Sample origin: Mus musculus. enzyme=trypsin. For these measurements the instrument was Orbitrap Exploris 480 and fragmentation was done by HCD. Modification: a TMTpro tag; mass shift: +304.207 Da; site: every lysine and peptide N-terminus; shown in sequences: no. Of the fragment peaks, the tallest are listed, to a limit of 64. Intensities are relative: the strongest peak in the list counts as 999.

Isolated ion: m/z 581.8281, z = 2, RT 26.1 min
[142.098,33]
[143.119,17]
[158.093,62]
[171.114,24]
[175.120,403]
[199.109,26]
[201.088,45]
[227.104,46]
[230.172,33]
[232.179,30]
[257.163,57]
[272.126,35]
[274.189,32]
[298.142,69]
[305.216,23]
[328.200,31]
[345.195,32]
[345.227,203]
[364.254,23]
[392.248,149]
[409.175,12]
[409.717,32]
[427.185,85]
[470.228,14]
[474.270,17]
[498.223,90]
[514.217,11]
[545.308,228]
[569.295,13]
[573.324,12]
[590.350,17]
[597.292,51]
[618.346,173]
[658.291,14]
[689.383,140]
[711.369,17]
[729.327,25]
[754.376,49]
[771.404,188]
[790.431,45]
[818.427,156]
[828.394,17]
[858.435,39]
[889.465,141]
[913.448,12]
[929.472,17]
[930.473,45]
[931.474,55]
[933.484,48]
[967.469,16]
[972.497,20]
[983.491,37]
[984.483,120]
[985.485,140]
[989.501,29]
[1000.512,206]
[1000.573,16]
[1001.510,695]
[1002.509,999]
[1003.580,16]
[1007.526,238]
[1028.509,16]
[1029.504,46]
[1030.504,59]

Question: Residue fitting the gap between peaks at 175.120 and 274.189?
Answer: A gap of 99.069 fits valine (V), residue mass 99.068.

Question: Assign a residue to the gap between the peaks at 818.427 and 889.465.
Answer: That is a gap of 71.038, so it matches alanine (A) (residue mass 71.037).

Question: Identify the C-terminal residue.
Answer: Arginine, i.e. R.

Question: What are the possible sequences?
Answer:
1. SPEAEAVR: 0.99

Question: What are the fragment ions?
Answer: 175.120 y1; 274.189 y2; 345.227 y3; 474.270 y4; 545.308 y5; 771.404 y7; 392.248 b1; 618.346 b3; 689.383 b4; 818.427 b5; 889.465 b6; 158.093 y1-NH3; 257.163 y2-NH3; 328.200 y3-NH3; 754.376 y7-NH3; 364.254 a1; 590.350 a3; 790.431 a5; 272.126 int(AEA); 298.142 int(PEA); 427.185 int(PEAE); 498.223 int(PEAEA); 597.292 int(PEAEAV); 305.216 cleaved tag